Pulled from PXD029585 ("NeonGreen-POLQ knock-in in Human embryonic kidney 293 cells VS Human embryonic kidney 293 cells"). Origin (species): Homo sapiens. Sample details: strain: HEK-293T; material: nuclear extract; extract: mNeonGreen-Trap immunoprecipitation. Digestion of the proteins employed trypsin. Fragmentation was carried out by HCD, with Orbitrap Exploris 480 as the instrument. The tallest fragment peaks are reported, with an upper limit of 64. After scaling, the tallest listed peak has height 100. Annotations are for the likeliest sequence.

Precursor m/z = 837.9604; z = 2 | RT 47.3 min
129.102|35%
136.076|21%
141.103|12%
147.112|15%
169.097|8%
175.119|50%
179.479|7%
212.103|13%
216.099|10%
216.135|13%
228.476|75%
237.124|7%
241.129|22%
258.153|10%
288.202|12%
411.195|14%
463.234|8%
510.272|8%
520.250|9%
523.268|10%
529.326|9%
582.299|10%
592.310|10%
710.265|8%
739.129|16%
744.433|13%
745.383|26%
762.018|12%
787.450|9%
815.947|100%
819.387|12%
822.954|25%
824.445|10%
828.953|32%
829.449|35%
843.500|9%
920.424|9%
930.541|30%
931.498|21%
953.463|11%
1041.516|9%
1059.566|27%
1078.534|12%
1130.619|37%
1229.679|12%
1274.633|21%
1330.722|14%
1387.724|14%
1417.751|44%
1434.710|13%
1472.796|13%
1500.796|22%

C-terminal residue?
Arginine, i.e. R.

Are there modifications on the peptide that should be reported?
Negative.

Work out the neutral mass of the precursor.
1673.906 Da, i.e. (m/z − 1.00728) × 2.

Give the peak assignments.
175.119 y1
1417.751 y13
1130.619 y10
829.449 p-NH3(2+)
828.953 p-H2O(2+)
930.541 y8
1059.566 y9
745.383 b7
1500.796 b14
241.129 b2-NH3
931.498 b9
1274.633 b12
1387.724 b13
1330.722 y12
744.433 y6
1472.796 a14
1229.679 y11
288.202 y2
258.153 b2
216.099 int. SQ
787.450 y14(2+)
843.500 y7

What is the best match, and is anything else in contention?
TRSTVAESVSQQILR
Confidence in the match: 99%